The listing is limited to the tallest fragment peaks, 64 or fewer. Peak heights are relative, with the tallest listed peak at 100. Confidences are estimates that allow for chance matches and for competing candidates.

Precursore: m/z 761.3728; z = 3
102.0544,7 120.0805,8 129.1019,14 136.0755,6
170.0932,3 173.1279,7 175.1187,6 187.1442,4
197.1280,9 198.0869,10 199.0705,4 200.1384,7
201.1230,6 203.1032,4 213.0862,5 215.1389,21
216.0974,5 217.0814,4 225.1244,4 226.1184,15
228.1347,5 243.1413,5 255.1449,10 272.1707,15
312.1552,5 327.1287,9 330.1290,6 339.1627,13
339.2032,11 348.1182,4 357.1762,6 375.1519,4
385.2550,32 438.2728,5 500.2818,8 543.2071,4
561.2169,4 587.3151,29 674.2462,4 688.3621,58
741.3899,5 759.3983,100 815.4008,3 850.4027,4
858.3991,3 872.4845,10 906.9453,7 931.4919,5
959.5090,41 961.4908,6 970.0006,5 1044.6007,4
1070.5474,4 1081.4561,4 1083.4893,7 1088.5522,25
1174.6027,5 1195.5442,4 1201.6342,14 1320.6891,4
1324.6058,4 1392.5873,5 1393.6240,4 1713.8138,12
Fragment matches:
175.1187  y1 +R
272.1707  y2 +P
385.2550  y3 +I
500.2818  y4 +D
587.3151  y5 +S
688.3621  y6 +T
759.3983  y7 +A
872.4845  y8 +I
959.5090  y9 +S
1088.5522  y10 +E
1201.6342  y11 +L
216.0974  b3 +GGT
561.2169  b6 +ESE
1081.4561  b10
255.1449  y2-NH3
741.3899  y7-H2O
1070.5474  y10-H2O
198.0869  b3-H2O
327.1287  b4-H2O
543.2071  b6-H2O
674.2462  b7-H2O
1392.5873  b13-H2O
173.1279  int. SI-CO
199.0705  int. ES-H2O
201.1230  int. SI
217.0814  int. ES
375.1519  int. GTES
102.0544  imm. E
120.0805  imm. F
Suggested sequence: GGTESEMFNKLESIATSDIPR
Confidence: confident
Modifications: none
Chemical formula: C96H156N26O36S
Theoretical neutral mass: 2281.0896 Da
Share of listed intensity explained: 66%
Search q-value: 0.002
Residues whose order the peaks leave open: G1-T3, E4-E6, M7-K10

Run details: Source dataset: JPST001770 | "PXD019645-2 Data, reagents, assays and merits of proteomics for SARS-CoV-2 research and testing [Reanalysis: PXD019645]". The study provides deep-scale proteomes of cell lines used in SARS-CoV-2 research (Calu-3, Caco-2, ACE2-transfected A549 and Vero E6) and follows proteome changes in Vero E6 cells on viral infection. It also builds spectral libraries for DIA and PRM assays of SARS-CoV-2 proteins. Protease used: trypsin. Instrument = Orbitrap Fusion Lumos.